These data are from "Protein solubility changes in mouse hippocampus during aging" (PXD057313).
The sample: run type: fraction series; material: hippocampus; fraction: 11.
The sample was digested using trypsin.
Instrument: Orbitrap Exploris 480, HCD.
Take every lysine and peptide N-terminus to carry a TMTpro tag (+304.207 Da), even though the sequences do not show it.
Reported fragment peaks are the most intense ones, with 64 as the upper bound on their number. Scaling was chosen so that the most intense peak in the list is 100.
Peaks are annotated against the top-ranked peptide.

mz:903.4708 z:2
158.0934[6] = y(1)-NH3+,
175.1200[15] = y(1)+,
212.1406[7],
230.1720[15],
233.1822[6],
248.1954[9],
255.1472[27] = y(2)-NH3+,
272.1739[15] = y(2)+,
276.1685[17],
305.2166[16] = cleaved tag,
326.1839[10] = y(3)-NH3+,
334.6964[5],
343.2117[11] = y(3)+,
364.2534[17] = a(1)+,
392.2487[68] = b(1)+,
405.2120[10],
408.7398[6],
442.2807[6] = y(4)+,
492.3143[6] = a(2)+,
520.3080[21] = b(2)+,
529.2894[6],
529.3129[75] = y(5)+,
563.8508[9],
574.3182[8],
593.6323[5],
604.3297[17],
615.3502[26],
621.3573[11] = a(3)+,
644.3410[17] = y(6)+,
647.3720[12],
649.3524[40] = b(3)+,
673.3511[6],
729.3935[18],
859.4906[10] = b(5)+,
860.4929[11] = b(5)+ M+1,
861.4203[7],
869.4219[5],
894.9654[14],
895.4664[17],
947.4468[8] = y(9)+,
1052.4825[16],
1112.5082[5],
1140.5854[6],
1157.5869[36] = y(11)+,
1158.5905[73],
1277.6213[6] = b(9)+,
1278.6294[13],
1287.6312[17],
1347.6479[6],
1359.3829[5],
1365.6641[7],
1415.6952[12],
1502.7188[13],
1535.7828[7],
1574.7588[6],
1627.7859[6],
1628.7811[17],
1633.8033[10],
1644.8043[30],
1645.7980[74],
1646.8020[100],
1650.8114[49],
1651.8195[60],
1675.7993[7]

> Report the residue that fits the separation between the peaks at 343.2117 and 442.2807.
A difference of 99.0690 is observed; it matches valine (V), residue mass 99.0684.

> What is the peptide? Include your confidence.
SQEPISSEDSVAPR [high]

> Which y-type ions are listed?
y1, y2, y3, y4, y5, y6, y9 and y11.

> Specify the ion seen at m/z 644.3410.
m/z 644.3410 is identified as y(6)+, representing the last 6 residues (DSVAPR), charge 1+.

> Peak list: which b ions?
b1, b2, b3, b5 and b9.